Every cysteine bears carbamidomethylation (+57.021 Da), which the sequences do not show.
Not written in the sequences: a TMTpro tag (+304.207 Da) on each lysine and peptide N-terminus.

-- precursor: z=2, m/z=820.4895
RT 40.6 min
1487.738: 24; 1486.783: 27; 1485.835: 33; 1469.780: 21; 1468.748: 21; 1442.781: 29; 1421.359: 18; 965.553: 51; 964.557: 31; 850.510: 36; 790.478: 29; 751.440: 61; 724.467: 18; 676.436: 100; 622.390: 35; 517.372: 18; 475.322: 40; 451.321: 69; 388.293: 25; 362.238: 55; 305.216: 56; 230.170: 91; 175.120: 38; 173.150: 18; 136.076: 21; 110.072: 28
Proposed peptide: GLFEVNPQK (very strong, 99%)
Mods: only the fixed ones
Precursor mass error: +3.3 ppm
Explained intensity: 52%
Bonds covered: 7 of 8
Source protein: Adipocyte plasma membrane-associated protein (Apmap, Q9D7N9)
Residues: 170-178
Taxon: Mus musculus
Precursor neutral mass: 1638.964 Da
Order taken from the database: P7-Q8
Labelled peaks:
  451.321 y1
  676.436 y3
  790.478 y4
  362.238 b1
  475.322 b2
  622.390 b3
  751.440 b4
  850.510 b5
  964.557 b6
  305.216 tag ion

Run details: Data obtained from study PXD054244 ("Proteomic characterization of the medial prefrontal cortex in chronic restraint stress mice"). This one is from Mus musculus. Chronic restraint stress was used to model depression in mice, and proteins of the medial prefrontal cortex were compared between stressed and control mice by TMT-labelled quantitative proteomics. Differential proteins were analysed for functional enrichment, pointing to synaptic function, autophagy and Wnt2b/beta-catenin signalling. Recorded for this sample: material: medial prefrontal cortex. Digestion of the proteins employed trypsin. Which instrument? Orbitrap Fusion Lumos.